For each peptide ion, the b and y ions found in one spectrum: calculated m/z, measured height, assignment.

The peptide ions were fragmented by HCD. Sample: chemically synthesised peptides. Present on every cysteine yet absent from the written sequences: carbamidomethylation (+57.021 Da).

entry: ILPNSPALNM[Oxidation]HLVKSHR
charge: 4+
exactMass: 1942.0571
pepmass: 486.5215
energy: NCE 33
ions:
  175.119: 47  # y1
  200.109: 3  # y3^2
  227.175: 49  # b2
  312.178: 14  # y2
  370.232: 5  # y6^2
  399.210: 42  # y3
  438.762: 19  # y7^2
  473.594: 40  # y12^3
  502.605: 5  # y13^3
  512.279: 5  # y8^2
  527.305: 46  # y4
  569.301: 51  # y9^2
  572.970: 12  # y15^3
  625.843: 42  # y10^2
  626.373: 69  # y5
  661.362: 55  # y11^2
  709.888: 100  # y12^2
  739.457: 33  # y6
  753.404: 45  # y13^2
  810.425: 35  # y14^2
  876.516: 33  # y7

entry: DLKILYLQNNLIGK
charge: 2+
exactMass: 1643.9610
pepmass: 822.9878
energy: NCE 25
ions:
  147.113: 6  # y1
  204.134: 54  # y2
  229.118: 4  # b2
  317.218: 21  # y3
  357.213: 26  # b3
  430.302: 6  # y4
  470.297: 86  # b4
  544.345: 6  # y5
  583.381: 55  # b5
  588.343: 1  # y10^2
  608.340: 6  # b10^2
  658.388: 20  # y6
  664.882: 11  # b11^2
  708.932: 55  # y12^2
  721.424: 1  # b12^2
  746.445: 27  # b6
  765.474: 48  # y13^2
  786.447: 33  # y7
  859.529: 19  # b7
  899.531: 53  # y8
  987.587: 9  # b8
  1062.594: 91  # y9
  1101.630: 3  # b9
  1175.678: 100  # y10
  1215.673: 5  # b10
  1288.762: 57  # y11
  1328.757: 13  # b11
  1416.857: 2  # y12
  1441.841: 25  # b12
  1498.863: 3  # b13

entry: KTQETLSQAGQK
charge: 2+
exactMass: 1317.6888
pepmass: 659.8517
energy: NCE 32
ions:
  147.113: 40  # y1
  230.150: 23  # b2
  275.171: 17  # y2
  332.193: 41  # y3
  358.208: 10  # b3
  403.230: 41  # y4
  487.251: 16  # b4
  531.289: 12  # y5
  545.280: 9  # y10^2
  618.321: 68  # y6
  701.383: 21  # b6
  731.405: 35  # y7
  788.415: 13  # b7
  832.452: 62  # y8
  916.473: 10  # b8
  961.495: 61  # y9
  987.511: 11  # b9
  1044.532: 12  # b10
  1089.553: 53  # y10
  1172.591: 32  # b11
  1190.601: 100  # y11

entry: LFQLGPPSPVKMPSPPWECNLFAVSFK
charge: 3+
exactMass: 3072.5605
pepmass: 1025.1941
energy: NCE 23
ions:
  147.113: 1  # y1
  261.160: 7  # b2
  276.163: 1  # y5^2
  294.181: 2  # y2
  381.213: 11  # y3
  389.218: 47  # b3
  480.282: 3  # y4
  502.302: 12  # b4
  551.319: 4  # y5
  559.324: 25  # b5
  582.842: 1  # b11^2
  648.363: 3  # b12^2
  656.377: 2  # b6
  696.889: 2  # b13^2
  698.387: 4  # y6
  740.405: 6  # b14^2
  749.363: 2  # y12^2
  753.429: 1  # b7
  788.931: 5  # b15^2
  797.890: 100  # y13^2
  811.471: 1  # y7
  837.458: 1  # b16^2
  840.461: 3  # b8
  889.932: 11  # y15^2
  925.514: 1  # y8
  930.497: 1  # b17^2
  955.452: 2  # y16^2
  995.019: 2  # b18^2
  1019.500: 11  # y17^2
  1036.583: 3  # b10
  1075.034: 1  # b19^2
  1085.545: 4  # y9
  1117.560: 5  # y19^2
  1132.056: 1  # b20^2
  1161.077: 1  # y20^2
  1164.678: 1  # b11
  1188.598: 2  # b21^2
  1209.603: 5  # y21^2
  1214.587: 4  # y10
  1258.129: 44  # y22^2
  1262.132: 1  # b22^2
  1286.640: 30  # y23^2
  1295.718: 7  # b12
  1343.182: 9  # y24^2
  1347.185: 1  # b24^2
  1400.667: 2  # y11
  1407.211: 1  # y25^2
  1479.803: 17  # b14
  1497.719: 6  # y12
  1594.772: 4  # y13
  1681.804: 1  # y14
  1778.857: 2  # y15

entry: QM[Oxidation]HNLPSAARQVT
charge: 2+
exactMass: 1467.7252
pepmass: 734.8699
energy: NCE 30
ions:
  110.071: 5  # imm(H)
  120.066: 1  # y1
  219.134: 1  # y2
  276.101: 5  # b2
  413.160: 4  # b3
  415.230: 1  # y8^2
  503.294: 3  # y4
  527.203: 5  # b4
  561.777: 1  # b10^2
  574.331: 5  # y5
  597.323: 33  # y11^2
  625.807: 4  # b11^2
  640.287: 8  # b5
  645.368: 3  # y6
  670.841: 4  # y12^2
  675.341: 7  # b12^2
  732.400: 5  # y7
  829.453: 100  # y8
  895.409: 1  # b8
  942.537: 19  # y9
  1056.580: 19  # y10
  1193.639: 15  # y11

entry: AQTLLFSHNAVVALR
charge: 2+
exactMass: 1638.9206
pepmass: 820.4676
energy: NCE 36
ions:
  175.119: 39  # y1
  200.103: 57  # b2
  301.151: 71  # b3
  359.240: 18  # y3
  628.414: 24  # y6
  742.457: 36  # y7
  879.516: 51  # y8
  966.548: 95  # y9
  1113.616: 100  # y10
  1226.700: 70  # y11
  1440.832: 23  # y13

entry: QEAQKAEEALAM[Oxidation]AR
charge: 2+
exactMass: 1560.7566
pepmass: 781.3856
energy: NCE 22
ions:
  258.108: 13  # b2
  329.146: 24  # b3
  393.191: 10  # y3
  393.193: 10  # b7^2
  457.204: 23  # b4
  464.229: 34  # y4
  577.313: 10  # y5
  585.293: 19  # b11^2
  585.299: 19  # b5
  617.316: 15  # y11^2
  648.350: 28  # y6
  652.835: 92  # y12^2
  656.336: 25  # b6
  717.356: 23  # y13^2
  777.392: 44  # y7
  785.379: 13  # b7
  906.435: 55  # y8
  977.472: 100  # y9
  1098.543: 11  # b10
  1105.567: 45  # y10
  1233.626: 15  # y11

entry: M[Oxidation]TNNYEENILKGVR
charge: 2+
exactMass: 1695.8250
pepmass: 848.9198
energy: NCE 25
ions:
  175.119: 39  # y1
  249.090: 42  # b2
  274.187: 10  # y2
  331.209: 100  # y3
  363.133: 10  # b3
  459.304: 46  # y4
  477.176: 20  # b4
  572.388: 42  # y5
  640.240: 31  # b5
  667.857: 12  # y11^2
  685.472: 15  # y6
  724.878: 41  # y12^2
  775.402: 13  # y13^2
  799.515: 39  # y7
  898.325: 7  # b7
  928.557: 54  # y8
  1012.368: 8  # b8
  1057.600: 75  # y9
  1125.452: 18  # b9
  1220.663: 38  # y10
  1238.536: 5  # b10
  1334.706: 30  # y11
  1366.631: 4  # b11
  1448.749: 16  # y12
  1522.721: 14  # b13

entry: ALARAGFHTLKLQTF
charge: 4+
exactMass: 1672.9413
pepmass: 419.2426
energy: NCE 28
ions:
  166.086: 60  # y1
  185.128: 19  # b2
  206.637: 1  # b4^2
  267.134: 41  # y2
  395.193: 2  # y3
  412.267: 1  # b4
  412.730: 5  # b8^2
  463.254: 10  # b9^2
  469.945: 2  # b13^3
  473.602: 2  # y12^3
  494.285: 9  # y8^2
  497.281: 100  # y13^3
  503.628: 3  # b14^3
  519.796: 6  # b10^2
  534.975: 71  # y14^3
  540.325: 2  # b6
  567.819: 1  # y9^2
  583.843: 1  # b11^2
  636.372: 11  # y5
  687.394: 7  # b7
  749.456: 11  # y6
  850.503: 14  # y7
  1038.584: 1  # b10

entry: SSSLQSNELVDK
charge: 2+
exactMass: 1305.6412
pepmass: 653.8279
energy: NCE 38
ions:
  147.113: 100  # y1
  175.071: 49  # b2
  262.103: 30  # b3
  262.140: 90  # y2
  361.208: 58  # y3
  375.187: 7  # b4
  474.292: 52  # y4
  603.335: 20  # y5
  717.378: 26  # y6
  804.410: 84  # y7
  932.468: 45  # y8
  1045.552: 14  # y9
  1132.584: 14  # y10

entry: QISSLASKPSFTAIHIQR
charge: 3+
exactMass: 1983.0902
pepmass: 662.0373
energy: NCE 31
ions:
  175.119: 25  # y1
  242.150: 22  # b2
  277.164: 12  # y4^2
  303.178: 14  # y2
  333.706: 4  # y5^2
  416.262: 22  # y3
  419.748: 5  # y7^2
  493.283: 3  # y8^2
  553.320: 57  # y4
  585.325: 43  # y10^2
  649.372: 14  # y11^2
  666.405: 21  # y5
  692.888: 17  # y12^2
  728.407: 23  # y13^2
  737.442: 25  # y6
  784.925: 13  # b15^2
  784.949: 13  # y14^2
  828.465: 10  # y15^2
  838.489: 26  # y7
  871.981: 53  # y16^2
  985.558: 13  # y8
  1072.590: 14  # y9
  1169.643: 100  # y10

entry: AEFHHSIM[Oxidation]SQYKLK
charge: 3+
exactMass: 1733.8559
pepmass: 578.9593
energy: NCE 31
ions:
  147.113: 80  # y1
  201.087: 100  # b2
  260.197: 45  # y2
  355.156: 40  # b6^2
  388.292: 12  # y3
  411.698: 34  # b7^2
  485.214: 65  # b4
  485.216: 65  # b8^2
  551.355: 47  # y4
  557.302: 10  # y9^2
  592.761: 15  # b10^2
  622.273: 16  # b5
  625.832: 66  # y10^2
  694.361: 36  # y11^2
  709.305: 56  # b6
  738.340: 12  # b12^2
  766.446: 79  # y6
  767.895: 98  # y12^2
  832.417: 36  # y13^2
  913.481: 63  # y7
  1113.597: 13  # y9
  1250.656: 18  # y10

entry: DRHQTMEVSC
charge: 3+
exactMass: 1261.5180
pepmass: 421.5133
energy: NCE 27
ions:
  179.048: 71  # y1
  205.101: 1  # b3^2
  266.081: 20  # y2
  269.130: 2  # b4^2
  272.135: 3  # b2
  319.654: 25  # b5^2
  385.174: 16  # b6^2
  409.194: 7  # b3
  449.695: 100  # b7^2
  499.230: 21  # b8^2
  537.253: 6  # b4
  542.746: 9  # b9^2
  638.300: 8  # b5
  769.341: 8  # b6
  898.384: 22  # b7
  997.452: 2  # b8